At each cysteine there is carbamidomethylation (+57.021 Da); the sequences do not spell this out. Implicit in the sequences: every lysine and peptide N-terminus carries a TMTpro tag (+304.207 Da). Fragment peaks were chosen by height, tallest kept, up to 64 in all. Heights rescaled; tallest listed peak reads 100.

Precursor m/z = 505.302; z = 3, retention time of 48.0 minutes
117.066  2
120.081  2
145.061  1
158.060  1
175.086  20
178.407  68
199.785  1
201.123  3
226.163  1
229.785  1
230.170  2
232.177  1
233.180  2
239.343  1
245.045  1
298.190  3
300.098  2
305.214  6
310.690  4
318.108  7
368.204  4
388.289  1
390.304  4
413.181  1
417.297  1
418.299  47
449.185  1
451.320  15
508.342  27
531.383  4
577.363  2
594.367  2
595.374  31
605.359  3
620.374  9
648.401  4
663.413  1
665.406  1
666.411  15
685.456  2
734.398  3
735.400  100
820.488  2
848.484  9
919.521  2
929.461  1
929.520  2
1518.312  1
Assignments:
| m/z | ion |
|---|---|
| 451.320 | y1 |
| 226.163 | y1^2+ |
| 508.342 | y2 |
| 595.374 | y3 |
| 298.190 | y3^2+ |
| 666.411 | y4 |
| 418.299 | b1 |
| 620.374 | b2 |
| 735.400 | b3 |
| 848.484 | b4 |
| 919.521 | b5 |
| 577.363 | y3-H2O |
| 648.401 | y4-H2O |
| 390.304 | a1 |
| 820.488 | a4 |
| 117.066 | int SG-CO |
| 145.061 | int SG |
| 318.108 | int W(+15.99)D |
| 305.214 | intact tag |
Matches:
1) IW(+15.99)DLASGK, probability 90%
Molecular formula: C57[13C]14H114N12[15N]4O19
Calculated monoisotopic mass: 1512.8797 Da
Species: Homo sapiens
Observed mass: 1512.884 Da
Stretches of unproven order: none

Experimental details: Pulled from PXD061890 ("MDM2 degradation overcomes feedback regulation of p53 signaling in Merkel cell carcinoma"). Sample species: Homo sapiens. Enzymatic digestion was performed using trypsin. The peptide ions were fragmented by HCD; the mass spectrometer was Orbitrap Fusion Lumos.